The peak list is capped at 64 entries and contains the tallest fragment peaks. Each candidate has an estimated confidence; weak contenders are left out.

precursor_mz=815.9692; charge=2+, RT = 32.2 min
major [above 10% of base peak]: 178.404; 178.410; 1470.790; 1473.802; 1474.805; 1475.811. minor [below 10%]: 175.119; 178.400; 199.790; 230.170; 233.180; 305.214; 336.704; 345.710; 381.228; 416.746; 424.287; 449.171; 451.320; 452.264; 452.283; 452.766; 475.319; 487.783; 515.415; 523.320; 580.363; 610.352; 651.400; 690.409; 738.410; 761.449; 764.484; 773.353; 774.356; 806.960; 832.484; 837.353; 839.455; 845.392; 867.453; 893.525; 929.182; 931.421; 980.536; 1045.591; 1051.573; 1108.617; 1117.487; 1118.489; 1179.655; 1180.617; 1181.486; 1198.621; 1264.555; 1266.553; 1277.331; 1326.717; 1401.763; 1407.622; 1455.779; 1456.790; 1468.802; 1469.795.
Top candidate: (tmtpro)-FASQEIAEK(tmtpro) (confidence 0.50); (tmtpro)-FASQELAEK(tmtpro) (confidence 0.50)
The I/L forms fit the peaks equally well.
Measured neutral mass: 1629.924 Da
Annotation (top candidate):
cleaved tag	305.21
a(1)	424.29
y(1)	451.32
b(1)	452.28
b(2)	523.32
y(2)	580.36
b(3)	610.35
y(3)	651.40
b(4)	738.41
y(4)	764.48
precursor-H2O 2+	806.96
a(5)	839.46
b(5)	867.45
y(5)	893.53
b(6)	980.54
b(7)	1051.57
y(7)	1108.62
y(8)	1179.66
b(8)	1180.62

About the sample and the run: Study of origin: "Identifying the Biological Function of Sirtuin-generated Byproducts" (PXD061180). Sample species: Homo sapiens. Proteolysis was carried out with trypsin. Instrument and fragmentation method: Orbitrap Fusion Lumos, HCD.